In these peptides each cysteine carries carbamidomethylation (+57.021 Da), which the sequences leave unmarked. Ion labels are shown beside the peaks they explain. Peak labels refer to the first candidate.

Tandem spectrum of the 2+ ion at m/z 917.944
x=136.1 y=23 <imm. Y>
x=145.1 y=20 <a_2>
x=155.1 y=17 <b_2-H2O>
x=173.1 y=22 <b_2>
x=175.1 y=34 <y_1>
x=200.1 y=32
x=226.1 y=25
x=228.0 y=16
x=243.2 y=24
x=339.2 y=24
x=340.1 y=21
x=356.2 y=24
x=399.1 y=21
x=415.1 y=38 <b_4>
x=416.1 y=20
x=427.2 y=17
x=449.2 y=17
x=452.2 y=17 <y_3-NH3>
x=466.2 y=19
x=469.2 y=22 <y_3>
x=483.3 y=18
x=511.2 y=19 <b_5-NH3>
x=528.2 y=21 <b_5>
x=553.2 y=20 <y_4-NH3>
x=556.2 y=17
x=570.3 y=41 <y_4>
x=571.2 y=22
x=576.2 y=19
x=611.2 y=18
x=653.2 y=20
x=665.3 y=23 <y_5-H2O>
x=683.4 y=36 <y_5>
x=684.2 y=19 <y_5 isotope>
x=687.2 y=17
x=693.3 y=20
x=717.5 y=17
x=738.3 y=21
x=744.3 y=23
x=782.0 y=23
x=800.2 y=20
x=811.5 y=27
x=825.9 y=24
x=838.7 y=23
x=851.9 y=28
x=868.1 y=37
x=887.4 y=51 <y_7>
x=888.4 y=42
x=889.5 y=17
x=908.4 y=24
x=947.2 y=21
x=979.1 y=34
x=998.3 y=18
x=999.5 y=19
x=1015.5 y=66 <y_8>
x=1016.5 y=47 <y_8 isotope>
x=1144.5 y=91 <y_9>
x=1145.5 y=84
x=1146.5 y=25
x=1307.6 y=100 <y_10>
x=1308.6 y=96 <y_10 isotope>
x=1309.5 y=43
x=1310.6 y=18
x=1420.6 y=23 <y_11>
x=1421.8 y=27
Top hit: TAQNLYEQGFITYMR
Reliability: almost certain
Matched intensity: 45% | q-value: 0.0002 | Protein: DNA topoisomerase 1 (topA, Q11AC4) | Residues: 308-322 | Organism: Trichodesmium erythraeum | Neutral mass: 1833.873 Da | Order taken from the database: T1-A2, Q3-N4, G9-F10, Y13-M14

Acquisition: Sample from Trichodesmium erythraeum IMS101. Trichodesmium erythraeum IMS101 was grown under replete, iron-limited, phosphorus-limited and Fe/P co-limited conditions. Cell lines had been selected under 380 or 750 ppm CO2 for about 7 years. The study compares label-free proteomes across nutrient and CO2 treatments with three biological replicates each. Sample details: strain: IMS101. The digesting enzyme was trypsin. Instrument for these spectra: Orbitrap Fusion. MS2 resolution: low (0.5 m/z tolerance).